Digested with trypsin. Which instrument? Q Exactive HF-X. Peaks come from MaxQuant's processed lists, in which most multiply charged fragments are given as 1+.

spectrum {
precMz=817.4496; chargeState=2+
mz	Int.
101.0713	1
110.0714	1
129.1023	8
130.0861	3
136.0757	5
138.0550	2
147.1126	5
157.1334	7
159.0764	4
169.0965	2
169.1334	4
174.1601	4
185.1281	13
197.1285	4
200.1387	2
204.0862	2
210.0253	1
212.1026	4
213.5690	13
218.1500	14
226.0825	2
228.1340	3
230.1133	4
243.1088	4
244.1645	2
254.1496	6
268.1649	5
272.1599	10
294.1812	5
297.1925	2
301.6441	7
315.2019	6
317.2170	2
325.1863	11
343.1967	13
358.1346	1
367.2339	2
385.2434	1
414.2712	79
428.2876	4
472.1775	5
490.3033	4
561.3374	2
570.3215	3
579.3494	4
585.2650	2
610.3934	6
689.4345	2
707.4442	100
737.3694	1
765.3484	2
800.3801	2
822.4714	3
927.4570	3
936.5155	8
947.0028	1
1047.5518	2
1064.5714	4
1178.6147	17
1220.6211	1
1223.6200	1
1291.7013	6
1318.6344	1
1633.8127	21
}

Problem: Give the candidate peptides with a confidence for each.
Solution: IASALNQNDPPVPVAK
Chance of being right: 99%
Next best: n/a

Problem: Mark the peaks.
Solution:
- 147.1126: y1
- 218.1500: y2
- 317.2170: y3
- 414.2712: y4
- 610.3934: y6
- 707.4442: y7
- 822.4714: y8
- 936.5155: y9
- 1064.5714: y10
- 1178.6147: y11
- 1291.7013: y12
- 185.1281: b2
- 272.1599: b3
- 343.1967: b4
- 570.3215: b6
- 927.4570: b9
- 1220.6211: b12
- 129.1023: y1-H2O
- 130.0861: y1-NH3
- 200.1387: y2-H2O
- 1047.5518: y10-NH3
- 254.1496: b3-H2O
- 325.1863: b4-H2O
- 157.1334: a2
- 244.1645: a3
- 315.2019: a4
- 159.0764: int(AS)
- 169.1334: int(PV-CO)
- 197.1285: int(PV)
- 212.1026: int(ASA-H2O)
- 228.1340: int(LN)
- 230.1133: int(ASA)
- 243.1088: int(NQ)
- 268.1649: int(PVA)
- 294.1812: int(PPV)
- 358.1346: int(QND)
- 367.2339: int(VPVA)
- 472.1775: int(NQND)
- 490.3033: int(PPVPV)
- 561.3374: int(PPVPVA)
- 101.0713: Q immonium

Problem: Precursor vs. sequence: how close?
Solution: The expected m/z is 817.4490, making the error +0.7 ppm.